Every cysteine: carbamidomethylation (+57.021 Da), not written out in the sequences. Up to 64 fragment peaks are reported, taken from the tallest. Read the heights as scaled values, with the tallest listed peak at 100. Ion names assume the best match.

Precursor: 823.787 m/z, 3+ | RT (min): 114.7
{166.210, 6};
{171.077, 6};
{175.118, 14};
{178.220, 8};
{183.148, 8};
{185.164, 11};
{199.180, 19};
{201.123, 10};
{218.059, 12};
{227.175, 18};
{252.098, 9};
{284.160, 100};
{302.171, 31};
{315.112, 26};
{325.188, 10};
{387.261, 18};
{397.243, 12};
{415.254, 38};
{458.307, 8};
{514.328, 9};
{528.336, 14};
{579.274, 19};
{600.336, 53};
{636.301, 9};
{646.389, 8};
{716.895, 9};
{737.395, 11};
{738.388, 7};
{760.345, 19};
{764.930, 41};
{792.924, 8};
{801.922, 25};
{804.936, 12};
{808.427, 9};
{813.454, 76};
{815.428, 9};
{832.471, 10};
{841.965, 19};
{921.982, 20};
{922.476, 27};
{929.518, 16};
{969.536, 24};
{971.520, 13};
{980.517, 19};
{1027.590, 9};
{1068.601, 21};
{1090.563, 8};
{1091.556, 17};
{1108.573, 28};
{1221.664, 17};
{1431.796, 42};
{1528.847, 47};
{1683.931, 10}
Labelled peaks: 284.16 b3-H2O | 813.45 y15^2+ | 600.34 y5 | 1528.85 y14 | 1431.80 y13 | 764.93 y14^2+ | 415.25 b4 | 302.17 b3 | 1108.57 y10 | 922.48 y17^2+ 13C | 315.11 internal-CGP | 921.98 y17^2+ | 841.97 y16^2+ | 199.18 internal-LI-CO | 980.52 y9 | 387.26 a4 | 227.18 internal-LI | 1221.66 y11 | 1091.56 y10-NH3 | 528.34 b5 | 971.52 y18^2+ | 804.94 y15-NH3^2+ | 218.06 internal-CG | 397.24 b4-H2O | 737.40 y6 | 325.19 internal-PNL | 808.43 y7 | 1090.56 y10-H2O | 646.39 internal-PPPLIQ | 171.08 b2-H2O
Best candidate: STLILVCGPPPLIQTAAHPNLEK
Match confidence: 99%
Calculated monoisotopic mass: 2468.3461 Da
Share of listed intensity explained: 74%
Cleavages seen: 14 of 22
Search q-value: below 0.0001
From protein: NADH-cytochrome b5 reductase 2 (CYB5R2, Q6BCY4)
Measured neutral mass: 2468.339 Da
Residues the ladder does not order: S1-L3, P11-L12, T15-A16, P19-K23

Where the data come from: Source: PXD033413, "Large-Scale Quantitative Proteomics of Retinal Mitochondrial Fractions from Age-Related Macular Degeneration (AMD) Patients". Source species: Homo sapiens. Recorded for this sample: material: retinal pigment epithelium, organelle-enriched fraction; clinical group: early AMD (Minnesota Grading System stage 2). Protein cleavage by trypsin. Source instrument: Orbitrap Fusion Lumos.